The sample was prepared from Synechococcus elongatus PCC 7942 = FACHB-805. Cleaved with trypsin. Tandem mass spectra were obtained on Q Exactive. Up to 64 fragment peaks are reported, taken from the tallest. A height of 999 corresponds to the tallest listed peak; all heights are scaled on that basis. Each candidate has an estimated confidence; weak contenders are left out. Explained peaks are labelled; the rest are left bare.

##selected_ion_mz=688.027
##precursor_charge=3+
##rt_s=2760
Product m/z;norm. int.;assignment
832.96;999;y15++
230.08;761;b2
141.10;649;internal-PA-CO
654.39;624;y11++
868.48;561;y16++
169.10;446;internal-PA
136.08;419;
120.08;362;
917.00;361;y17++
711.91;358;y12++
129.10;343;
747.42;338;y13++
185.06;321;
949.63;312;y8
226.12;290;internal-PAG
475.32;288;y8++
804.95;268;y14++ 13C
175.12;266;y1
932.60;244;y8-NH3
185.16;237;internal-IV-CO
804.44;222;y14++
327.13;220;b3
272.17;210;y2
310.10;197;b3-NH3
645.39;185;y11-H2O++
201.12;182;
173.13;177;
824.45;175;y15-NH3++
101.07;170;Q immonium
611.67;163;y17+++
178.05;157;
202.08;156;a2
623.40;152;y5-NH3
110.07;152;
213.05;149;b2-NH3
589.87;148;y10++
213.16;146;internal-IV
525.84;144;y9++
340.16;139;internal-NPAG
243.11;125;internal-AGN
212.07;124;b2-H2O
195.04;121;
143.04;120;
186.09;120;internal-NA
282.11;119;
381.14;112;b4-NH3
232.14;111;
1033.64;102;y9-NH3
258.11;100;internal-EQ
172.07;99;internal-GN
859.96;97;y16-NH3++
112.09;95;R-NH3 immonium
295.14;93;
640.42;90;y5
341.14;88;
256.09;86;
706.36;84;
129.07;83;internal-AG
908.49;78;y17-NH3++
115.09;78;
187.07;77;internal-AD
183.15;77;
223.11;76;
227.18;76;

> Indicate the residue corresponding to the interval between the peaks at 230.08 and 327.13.
The match is proline (P): gap 97.05, residue mass 97.05.

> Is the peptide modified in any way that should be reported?
No, there is none to report.

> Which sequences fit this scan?
DNPAGNADEQTPIVLVRPR (99%)